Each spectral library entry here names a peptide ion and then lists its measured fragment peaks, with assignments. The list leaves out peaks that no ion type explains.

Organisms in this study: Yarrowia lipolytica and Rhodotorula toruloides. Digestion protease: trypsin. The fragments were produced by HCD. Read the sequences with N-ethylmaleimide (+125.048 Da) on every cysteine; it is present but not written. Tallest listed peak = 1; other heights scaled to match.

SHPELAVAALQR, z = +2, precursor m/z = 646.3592
  110.071; 0.01 imm. H
  197.103; 0.06 a_2
  199.107; 0.02 PE-CO internal
  207.088; 0.02 b_2-H2O
  225.098; 0.53 b_2
  227.103; 0.04 PE internal
  340.187; 0.03 PEL internal
  411.224; 0.01 PELA internal
  451.195; 0.02 b_4
  487.300; 0.02 y_4
  510.291; 0.01 PELAV internal
  534.315; 0.13 y_10 2+
  558.335; 0.05 y_5
  564.278; 0.01 b_5
  593.840; 0.02 y_11-H2O 2+
  602.845; 0.02 y_11 2+
  635.315; 0.01 b_6
  637.350; 0.01 precursor-H2O 2+
  657.405; 0.05 y_6
  728.442; 0.08 y_7
  734.381; 0.01 b_7
  841.525; 0.09 y_8
  970.569; 0.04 y_9
  1067.619; 1.00 y_10
Confidence: firm, 99%

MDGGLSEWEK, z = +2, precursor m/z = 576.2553
  129.101; 0.07 y_1-H2O
  130.085; 0.04 y_1-NH3
  147.112; 0.13 y_1
  219.079; 0.23 a_2
  230.078; 0.05 DGG internal
  247.074; 0.35 b_2
  258.142; 0.04 y_2-H2O
  276.155; 0.07 y_2
  304.094; 0.04 b_3
  343.159; 0.07 DGGL internal
  361.117; 0.04 b_4
  462.235; 0.20 y_3
  567.252; 0.04 precursor-H2O 2+
  591.279; 0.06 y_4
  678.308; 0.55 y_5
  791.390; 0.14 y_6
  848.410; 0.11 y_7
  905.435; 0.99 y_8
  1002.453; 0.09 y_9-H2O
  1003.441; 0.04 y_9-NH3
  1020.462; 1.00 y_9
Confidence: firm, 99%

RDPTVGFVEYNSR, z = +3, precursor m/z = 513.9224
  120.080; 0.44 imm. F
  136.075; 0.06 imm. Y
  175.118; 0.03 y_1
  201.122; 0.05 TV internal
  229.117; 0.07 VE internal
  262.151; 0.05 y_2
  272.134; 0.04 b_2
  276.150; 0.04 b_5-H2O 2+
  313.665; 0.08 b_6 2+
  359.166; 0.05 y_3-NH3
  376.192; 0.11 y_3
  384.187; 0.05 y_6 2+
  387.199; 0.03 b_7 2+
  452.224; 0.09 b_4-H2O
  470.234; 0.14 b_4
  539.256; 0.54 y_4
  541.308; 0.06 a_5
  569.303; 0.14 b_5
  626.324; 0.73 b_6
  650.288; 0.08 y_5-H2O
  668.298; 1.00 y_5
  745.397; 0.18 a_7
  767.366; 0.39 y_6
  773.392; 0.75 b_7
  844.464; 0.06 a_8
  872.460; 0.12 b_8
  914.433; 0.07 y_7
  971.455; 0.14 y_8
  1001.500; 0.06 b_9
Confidence: firm, 99%

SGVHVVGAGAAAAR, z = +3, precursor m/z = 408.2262
  110.070; 0.24 imm. H
  115.086; 0.41 AA-CO internal
  129.065; 0.08 GA internal
  143.080; 0.22 AA internal
  175.118; 0.23 y_1
  237.134; 0.07 VH internal
  246.155; 0.21 y_2
  317.192; 0.49 y_3
  381.186; 0.19 b_4
  388.229; 1.00 y_4
  452.260; 0.14 a_5
  459.266; 0.15 y_5
  480.254; 0.22 b_5
  516.288; 0.37 y_6
  579.326; 0.11 b_6
  636.342; 0.24 b_7
  644.345; 0.13 y_8
  707.384; 0.09 b_8
  764.404; 0.38 b_9
  835.441; 0.15 b_10
Confidence: firm, 99%